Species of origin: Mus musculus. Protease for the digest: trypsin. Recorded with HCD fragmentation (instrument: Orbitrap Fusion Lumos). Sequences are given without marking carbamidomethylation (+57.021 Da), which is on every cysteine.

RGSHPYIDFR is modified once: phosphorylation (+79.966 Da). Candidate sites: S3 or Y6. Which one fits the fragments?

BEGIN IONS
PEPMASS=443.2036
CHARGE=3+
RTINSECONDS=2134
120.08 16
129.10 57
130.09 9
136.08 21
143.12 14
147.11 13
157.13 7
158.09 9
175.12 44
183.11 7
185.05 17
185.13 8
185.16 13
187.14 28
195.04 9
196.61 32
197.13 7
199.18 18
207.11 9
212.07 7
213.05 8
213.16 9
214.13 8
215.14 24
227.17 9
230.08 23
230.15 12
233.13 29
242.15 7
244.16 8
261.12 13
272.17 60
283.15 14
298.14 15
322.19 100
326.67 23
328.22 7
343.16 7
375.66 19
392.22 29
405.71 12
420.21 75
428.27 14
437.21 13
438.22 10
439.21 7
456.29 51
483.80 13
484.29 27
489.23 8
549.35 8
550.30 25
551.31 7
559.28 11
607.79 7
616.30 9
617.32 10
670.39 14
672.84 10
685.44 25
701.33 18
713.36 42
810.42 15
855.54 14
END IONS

The fragment evidence, y6++ at 405.71, y5+ at 713.36 and y6+ at 810.42, agrees with S3 but not with Y6. It is on S3, making the peptide RGS[Phospho]HPYIDFR.

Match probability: 0.99
Explained peaks:
ion	m/z
immonium F	120.08
immonium Y	136.08
y1-NH3+	158.09
y1+	175.12
b2+	214.13
b3-H3PO4+	283.15
y2+	322.19
y6++	405.71
b4-H3PO4+	420.21
y3+	437.21
internal PYID	489.23
y4+	550.30
y5+	713.36
y6+	810.42